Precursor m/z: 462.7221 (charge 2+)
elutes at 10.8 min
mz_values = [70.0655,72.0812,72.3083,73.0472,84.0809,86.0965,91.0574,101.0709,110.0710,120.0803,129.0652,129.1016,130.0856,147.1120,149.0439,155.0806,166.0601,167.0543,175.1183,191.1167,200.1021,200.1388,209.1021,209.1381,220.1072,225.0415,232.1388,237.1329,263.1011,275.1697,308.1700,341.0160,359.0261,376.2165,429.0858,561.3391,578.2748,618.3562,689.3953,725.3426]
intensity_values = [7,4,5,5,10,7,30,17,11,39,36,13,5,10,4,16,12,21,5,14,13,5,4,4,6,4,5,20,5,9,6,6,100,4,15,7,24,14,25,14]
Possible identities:
* AGAFDSTGAK | 0.99
Backbone bonds with an ion: 6 of 9 | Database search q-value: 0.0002 | From protein: DNA polymerase III subunit alpha (dnaE, A0A0K2GC83) | Location: 878-887 | Observed mass: 923.430 Da
Interpreted peaks: 147.1120: y1; 275.1697: y3; 376.2165: y4; 578.2748: y6; 725.3426: y7; 129.0652: b2; 200.1021: b3; 129.1016: y1-H2O; 130.0856: y1-NH3; 200.1388: y2-H2O; 101.0709: a2; 84.0809: imm K-NH3; 120.0803: imm F

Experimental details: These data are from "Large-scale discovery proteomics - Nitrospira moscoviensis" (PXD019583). The sample under study is from Nitrospira moscoviensis. The sample: run type: fraction series; strain: M-1; genome: NZ_CP011801.1; material: cells; medium: NOB mineral salts medium with nitrite; setting: membrane bioreactor, steady state; extract: soluble protein fraction, high pH reversed-phase fractionated; fraction: high pH fraction 2. The digestion used trypsin. Acquisition instrument: Q Exactive.